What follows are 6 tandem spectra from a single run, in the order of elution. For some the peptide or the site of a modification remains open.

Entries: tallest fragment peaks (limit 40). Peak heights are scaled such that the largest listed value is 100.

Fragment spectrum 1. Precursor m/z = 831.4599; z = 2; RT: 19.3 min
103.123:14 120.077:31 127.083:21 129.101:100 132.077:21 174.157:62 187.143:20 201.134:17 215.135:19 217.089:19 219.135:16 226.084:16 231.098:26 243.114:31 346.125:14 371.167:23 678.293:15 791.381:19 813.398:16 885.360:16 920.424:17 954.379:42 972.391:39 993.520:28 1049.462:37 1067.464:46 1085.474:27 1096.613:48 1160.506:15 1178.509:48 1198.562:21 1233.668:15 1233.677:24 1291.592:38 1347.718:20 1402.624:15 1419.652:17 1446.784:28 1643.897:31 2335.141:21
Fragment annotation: 1096.613 is y10 | 1446.784 is y13 | 1347.718 is y12 | 187.143 is a2 | 1233.668 is y11
Plausible peptides:
1. TIVNHGDVLHVSTLR picked at isotope +1 (very likely, 85%)
Modifications: none
Neutral mass: 1660.905 Da (M+1 peak)
Order taken from the database: T1-I2, G6-R15

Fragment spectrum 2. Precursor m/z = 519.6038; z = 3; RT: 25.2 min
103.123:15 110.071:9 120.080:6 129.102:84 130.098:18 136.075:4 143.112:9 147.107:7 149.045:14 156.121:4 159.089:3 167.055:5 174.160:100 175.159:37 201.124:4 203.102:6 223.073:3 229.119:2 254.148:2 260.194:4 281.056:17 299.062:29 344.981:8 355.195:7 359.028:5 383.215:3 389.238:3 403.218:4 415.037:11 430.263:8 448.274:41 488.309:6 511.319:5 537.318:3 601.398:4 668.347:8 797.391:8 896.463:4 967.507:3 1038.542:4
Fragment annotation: 110.071 is immonium H | 668.347 is y6 | 797.391 is y7 | 1038.542 is y10 | 896.463 is y8 | 967.507 is y9 | 383.215 is y3 | 254.148 is b3-CH4SO
Plausible peptides:
1. AVM(+15.99)SIAAVEGLDAHR picked at isotope +1 (likely, 75%)
Neutral mass: 1555.790 Da (M+1 peak)

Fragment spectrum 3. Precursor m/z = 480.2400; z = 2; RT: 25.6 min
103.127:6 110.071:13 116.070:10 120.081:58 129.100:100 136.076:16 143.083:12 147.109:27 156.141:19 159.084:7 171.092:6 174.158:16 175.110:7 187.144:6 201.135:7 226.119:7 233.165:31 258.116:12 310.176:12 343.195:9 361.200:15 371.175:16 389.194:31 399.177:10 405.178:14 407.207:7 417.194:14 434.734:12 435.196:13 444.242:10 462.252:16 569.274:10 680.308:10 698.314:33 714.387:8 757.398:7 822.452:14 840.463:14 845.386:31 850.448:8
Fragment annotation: 120.081 is immonium F | 698.314 is y5 | 233.165 is a2 | 845.386 is y6 | 136.076 is immonium Y | 405.178 is int. FEQ | 310.176 is y2 | 569.274 is y4 | 680.308 is y5-H2O
Plausible peptides:
1. LFEQMYK picked at isotope +1 (near certain, 98%)
Modifications: none
Neutral mass: 958.465 Da (M+1 peak)
Order taken from the database: Q4-M5, Y6-K7

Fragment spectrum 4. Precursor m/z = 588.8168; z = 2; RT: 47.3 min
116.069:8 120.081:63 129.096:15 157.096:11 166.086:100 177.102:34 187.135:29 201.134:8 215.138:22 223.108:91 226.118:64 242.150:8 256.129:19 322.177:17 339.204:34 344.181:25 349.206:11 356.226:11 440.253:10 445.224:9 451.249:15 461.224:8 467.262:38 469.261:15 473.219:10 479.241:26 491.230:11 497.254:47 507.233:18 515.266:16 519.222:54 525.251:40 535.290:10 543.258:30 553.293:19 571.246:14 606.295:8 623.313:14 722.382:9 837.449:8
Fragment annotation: 166.086 is y1 | 223.108 is y2 | 120.081 is immonium F | 467.262 is int. PQLQ | 339.204 is int. PQL | 215.138 is b2 | 322.177 is y3 | 440.253 is b4 | 837.449 is b8-H2O | 606.295 is y6-H2O
Plausible peptides:
1. LTPQLQSSVGF (near certain, 99%)
Modifications: none
Neutral mass: 1175.619 Da
Termini: one end was not made by the enzyme
Order taken from the database: L1-T2, P3-Q4, L5-S8

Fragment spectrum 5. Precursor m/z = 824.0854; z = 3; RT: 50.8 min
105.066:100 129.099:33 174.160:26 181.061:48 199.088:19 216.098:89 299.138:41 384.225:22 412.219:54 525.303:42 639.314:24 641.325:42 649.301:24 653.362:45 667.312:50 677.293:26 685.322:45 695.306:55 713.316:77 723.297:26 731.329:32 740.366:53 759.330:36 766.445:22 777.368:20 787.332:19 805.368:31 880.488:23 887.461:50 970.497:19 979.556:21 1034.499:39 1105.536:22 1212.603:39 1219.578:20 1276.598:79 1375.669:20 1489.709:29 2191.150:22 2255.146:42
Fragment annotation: 216.098 is b2 | 1276.598 is y11 | 412.219 is int. PSNL | 887.461 is y7 | 653.362 is int. PSNLLQ | 2255.146 is y20 | 525.303 is int. PSNLL | 641.325 is y5 | 1212.603 is y11-CH4SO | 1034.499 is y8 | 1489.709 is y13 | 2191.150 is y20-CH4SO | 1105.536 is y9 | 384.225 is int. LNVG | 1375.669 is y12 | 1219.578 is y10 | 970.497 is y17-NH3++
Plausible peptides:
1. SQPSNLLQLNVGNAM(+15.99)FVDEHLK (very likely, 90%)
Modifications: oxidation on M15
Neutral mass: 2469.234 Da
Termini: one end was not made by the enzyme
Order taken from the database: S1-Q2, P3-L9, F16-V17, D18-K22

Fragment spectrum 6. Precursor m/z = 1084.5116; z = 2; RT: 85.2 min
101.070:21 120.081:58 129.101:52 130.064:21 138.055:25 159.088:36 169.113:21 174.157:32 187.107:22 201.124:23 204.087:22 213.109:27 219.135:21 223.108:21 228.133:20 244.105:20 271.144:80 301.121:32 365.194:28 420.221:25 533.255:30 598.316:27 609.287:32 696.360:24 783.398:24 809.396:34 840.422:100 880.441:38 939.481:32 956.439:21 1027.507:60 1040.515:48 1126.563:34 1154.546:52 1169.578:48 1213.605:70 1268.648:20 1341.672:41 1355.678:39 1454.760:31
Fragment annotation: 1213.605 is y11 | 1027.507 is y9 | 120.081 is immonium F | 129.101 is y1-H2O | 1341.672 is y12 | 880.441 is y8 | 809.396 is y7 | 1126.563 is y10 | 609.287 is y5 | 1454.760 is y13 | 201.124 is y2-NH3 | 101.070 is immonium Q | 223.108 is a2
Plausible peptides:
1. SYNADYLQSVFATVDEFAK (very likely, 90%)
Modifications: none
Neutral mass: 2167.009 Da
Termini: one end was not made by the enzyme
Order taken from the database: S1-Y6, T13-V14, D15-K19

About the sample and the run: Cleaved with trypsin.